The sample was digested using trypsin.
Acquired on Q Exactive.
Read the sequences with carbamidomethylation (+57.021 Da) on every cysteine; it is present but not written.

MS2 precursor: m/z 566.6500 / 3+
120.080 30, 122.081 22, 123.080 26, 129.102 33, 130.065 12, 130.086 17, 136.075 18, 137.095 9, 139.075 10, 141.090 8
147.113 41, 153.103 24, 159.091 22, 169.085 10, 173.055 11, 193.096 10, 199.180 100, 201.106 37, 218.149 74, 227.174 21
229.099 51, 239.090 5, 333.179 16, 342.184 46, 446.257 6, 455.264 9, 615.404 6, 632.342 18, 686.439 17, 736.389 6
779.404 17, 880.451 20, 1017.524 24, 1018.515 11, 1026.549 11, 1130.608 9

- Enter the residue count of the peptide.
  14 amino acid residues.

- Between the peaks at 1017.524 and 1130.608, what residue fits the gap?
  The residue matching the gap of 113.084 is leucine or isoleucine (L/I), residue mass 113.084.

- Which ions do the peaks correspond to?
  199.180  a2
218.149  y2
229.099  internal PM
342.184  internal LPM
147.113  y1
201.106  internal PM-28
129.102  y1-18
120.080  F immonium
1017.524  y8
159.091  W immonium
227.174  b2
880.451  y7
632.342  y5
130.086  y1-17
779.404  y6
333.179  y3
1130.608  y9
455.264  b4
736.389  y12(2+)
446.257  y4

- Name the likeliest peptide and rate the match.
  LLPMLIHTFWIDAK
How sure: confident, 99%
Runners-up: none close

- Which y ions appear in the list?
  y1, y2, y3, y4, y5, y6, y7, y8, y9 and y12.

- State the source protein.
  Metaxin-1 (Mtx1, A0A0G2JU49), residues 258 to 271; number of other genes with the same peptide: 1.